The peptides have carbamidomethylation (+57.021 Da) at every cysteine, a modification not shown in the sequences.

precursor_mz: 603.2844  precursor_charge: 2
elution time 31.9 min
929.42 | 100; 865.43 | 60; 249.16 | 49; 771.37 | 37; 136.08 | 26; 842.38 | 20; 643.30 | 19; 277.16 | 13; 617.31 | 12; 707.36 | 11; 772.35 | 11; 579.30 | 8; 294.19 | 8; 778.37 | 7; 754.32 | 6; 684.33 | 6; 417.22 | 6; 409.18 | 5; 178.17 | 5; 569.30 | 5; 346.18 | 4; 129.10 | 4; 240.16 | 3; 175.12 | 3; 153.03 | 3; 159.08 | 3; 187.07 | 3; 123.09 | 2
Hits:
  YLSAQSFSM[+15.9949]R, probability 0.90
Calculated monoisotopic mass: 1204.5547 Da | Intensity explained: 74% | Bond coverage: 5 of 9 | Protein match: ER membrane protein complex subunit 3 (EMC3, Q9VKR0) | Residues: 65-74 | Organism: Drosophila melanogaster | Order taken from the database: Y1-L2, A4-Q5, S6-F7, S8-M9
Assignments:
929.42 | 100 y8; 865.43 | 60 y8-CH4SO; 249.16 | 49 a2; 771.37 | 37 ?; 136.08 | 26 Imm-Y; 842.38 | 20 y7; 643.30 | 19 y5; 277.16 | 13 b2; 617.31 | 12 ?; 707.36 | 11 ?; 772.35 | 11 ?; 579.30 | 8 y5-CH4SO; 294.19 | 8 ?; 778.37 | 7 ?; 754.32 | 6 y6-NH3; 684.33 | 6 ?; 417.22 | 6 b4-H2O; 409.18 | 5 y3; 178.17 | 5 ?; 569.30 | 5 ?; 346.18 | 4 b3-H2O; 129.10 | 4 ?; 240.16 | 3 ?; 175.12 | 3 y1; 153.03 | 3 ?; 159.08 | 3 internal-SA; 187.07 | 3 ?; 123.09 | 2 ?

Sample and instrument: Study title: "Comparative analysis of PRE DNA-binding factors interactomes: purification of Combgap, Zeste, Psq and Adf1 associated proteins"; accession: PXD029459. Sampled organism(s): Drosophila melanogaster. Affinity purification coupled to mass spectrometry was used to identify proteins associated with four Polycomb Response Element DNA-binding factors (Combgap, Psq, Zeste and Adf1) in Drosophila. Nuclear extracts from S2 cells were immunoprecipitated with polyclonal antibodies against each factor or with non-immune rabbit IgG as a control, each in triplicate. Conditions of this sample: strain: S2 cells; material: nuclear extract; extract: immunoprecipitation eluate. Digestion of the proteins employed trypsin. Run on Orbitrap Fusion Lumos.